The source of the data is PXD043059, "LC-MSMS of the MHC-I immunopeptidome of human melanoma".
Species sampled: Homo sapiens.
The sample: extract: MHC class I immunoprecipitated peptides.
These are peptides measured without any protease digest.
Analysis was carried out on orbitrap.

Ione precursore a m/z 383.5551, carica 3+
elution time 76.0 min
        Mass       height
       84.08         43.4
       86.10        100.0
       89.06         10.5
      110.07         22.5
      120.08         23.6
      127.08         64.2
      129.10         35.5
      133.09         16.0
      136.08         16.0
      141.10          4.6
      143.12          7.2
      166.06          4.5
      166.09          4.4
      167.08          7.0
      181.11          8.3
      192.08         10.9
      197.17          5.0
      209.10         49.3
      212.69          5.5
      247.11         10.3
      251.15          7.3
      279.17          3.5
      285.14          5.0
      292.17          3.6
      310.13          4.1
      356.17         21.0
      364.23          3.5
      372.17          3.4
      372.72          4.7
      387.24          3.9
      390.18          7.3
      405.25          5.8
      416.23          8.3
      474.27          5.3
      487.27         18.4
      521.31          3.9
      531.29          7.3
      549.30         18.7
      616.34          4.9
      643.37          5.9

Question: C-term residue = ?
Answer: L/I, leucine or isoleucine.

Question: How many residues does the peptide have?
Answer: Length: 10 residues.

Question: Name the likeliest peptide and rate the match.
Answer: KYLSGIAHFL
Assignment confidence: very strong
Lower-ranked matches: nothing close

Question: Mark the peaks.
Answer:
m/z 279.17: y2
m/z 416.23: y3
m/z 487.27: y4
m/z 292.17: b2
m/z 405.25: b3
m/z 549.30: b5
m/z 387.24: b3-H2O
m/z 474.27: b4-H2O
m/z 531.29: b5-H2O
m/z 521.31: a5
m/z 356.17: int(AHF)
m/z 84.08: imm(K-NH3)
m/z 86.10: imm(L/I)
m/z 110.07: imm(H)
m/z 120.08: imm(F)
m/z 136.08: imm(Y)

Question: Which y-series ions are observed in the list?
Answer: y2, y3 and y4.